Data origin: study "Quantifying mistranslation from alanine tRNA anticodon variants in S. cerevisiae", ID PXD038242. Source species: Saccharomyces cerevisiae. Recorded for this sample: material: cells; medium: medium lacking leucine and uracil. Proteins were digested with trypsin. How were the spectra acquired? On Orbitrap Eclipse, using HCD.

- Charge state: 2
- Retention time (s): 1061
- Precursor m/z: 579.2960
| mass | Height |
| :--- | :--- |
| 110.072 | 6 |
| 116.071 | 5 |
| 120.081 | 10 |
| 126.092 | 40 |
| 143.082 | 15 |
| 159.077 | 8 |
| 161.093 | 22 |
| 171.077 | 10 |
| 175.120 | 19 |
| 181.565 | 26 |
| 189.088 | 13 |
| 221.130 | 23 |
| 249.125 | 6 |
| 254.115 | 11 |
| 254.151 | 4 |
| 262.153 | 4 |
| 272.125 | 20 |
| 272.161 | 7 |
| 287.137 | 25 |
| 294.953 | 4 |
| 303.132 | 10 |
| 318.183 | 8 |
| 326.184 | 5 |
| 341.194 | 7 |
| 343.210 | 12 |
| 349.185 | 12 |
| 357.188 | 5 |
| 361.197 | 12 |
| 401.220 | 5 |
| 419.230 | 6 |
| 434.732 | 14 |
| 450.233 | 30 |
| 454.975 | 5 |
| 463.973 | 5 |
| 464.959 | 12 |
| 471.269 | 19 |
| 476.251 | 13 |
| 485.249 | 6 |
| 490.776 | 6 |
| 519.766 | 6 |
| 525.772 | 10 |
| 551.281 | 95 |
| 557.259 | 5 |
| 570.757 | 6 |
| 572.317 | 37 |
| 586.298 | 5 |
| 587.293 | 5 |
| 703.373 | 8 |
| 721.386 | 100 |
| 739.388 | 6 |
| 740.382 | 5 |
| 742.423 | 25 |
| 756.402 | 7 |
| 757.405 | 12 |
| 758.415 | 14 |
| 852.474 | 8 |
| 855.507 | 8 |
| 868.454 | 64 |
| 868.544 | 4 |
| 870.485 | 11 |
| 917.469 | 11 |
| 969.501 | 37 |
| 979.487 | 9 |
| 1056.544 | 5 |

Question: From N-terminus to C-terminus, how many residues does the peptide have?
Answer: The peptide is 10 residues long.

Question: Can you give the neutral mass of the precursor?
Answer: 1156.577 Da [(m/z − 1.00728) × 2].

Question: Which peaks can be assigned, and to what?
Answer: y1 +R (175.120) | y2 +S (262.153) | y3 +S (349.185) | y4 +T (450.233) | y5 +T (551.281) | y6 +K[+42.0106] (721.386) | y6^2 (361.197) | y7 +F (868.454) | y7^2 (434.732) | y8 +T (969.501) | y9 +S (1056.544) | b2 +TS (189.088) | y6-H2O (703.373) | y8-H2O^2 (476.251) | y9-H2O^2 (519.766) | b2-H2O (171.077) | b3-H2O (272.125) | a2 (161.093) | int(TF-CO) (221.130) | int(TF) (249.125) | int(K[+42.0106]T-H2O) (254.151) | int(K[+42.0106]T) (272.161) | int(FK[+42.0106]) (318.183) | int(TFK[+42.0106]-H2O) (401.220) | int(TFK[+42.0106]) (419.230) | imm. F (120.081) | imm. K(ac)-NH3 (126.092)

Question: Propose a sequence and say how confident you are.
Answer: TSTFK[+42.0106]TTSSR
Certainty: almost certain, 99%